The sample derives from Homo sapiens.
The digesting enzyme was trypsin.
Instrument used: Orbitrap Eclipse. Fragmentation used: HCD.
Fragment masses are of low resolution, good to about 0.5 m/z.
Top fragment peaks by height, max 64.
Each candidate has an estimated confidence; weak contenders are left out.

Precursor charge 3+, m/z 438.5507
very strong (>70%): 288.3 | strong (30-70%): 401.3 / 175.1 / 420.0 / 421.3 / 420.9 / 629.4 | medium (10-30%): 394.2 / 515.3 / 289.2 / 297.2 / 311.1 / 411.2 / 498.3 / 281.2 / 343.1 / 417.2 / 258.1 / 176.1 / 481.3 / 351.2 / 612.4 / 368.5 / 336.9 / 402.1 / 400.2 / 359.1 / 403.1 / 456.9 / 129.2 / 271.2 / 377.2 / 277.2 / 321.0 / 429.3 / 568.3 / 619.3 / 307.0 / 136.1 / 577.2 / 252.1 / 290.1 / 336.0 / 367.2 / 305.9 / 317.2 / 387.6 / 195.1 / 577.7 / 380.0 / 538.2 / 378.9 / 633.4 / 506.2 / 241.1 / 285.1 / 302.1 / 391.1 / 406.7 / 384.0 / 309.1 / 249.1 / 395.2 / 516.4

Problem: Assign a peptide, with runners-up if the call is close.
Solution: TQHNGM[+15.9949]NNIIR - 0.99

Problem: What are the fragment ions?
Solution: 175.1: y1; 288.3: y2; 401.3: y3; 515.3: y4; 629.4: y5; 417.2: y7(2+); 367.2: b3; 481.3: b4; 241.1: b4(2+); 538.2: b5; 400.2: b7(2+); 271.2: y2-NH3; 498.3: y4-NH3; 402.1: y3 M+1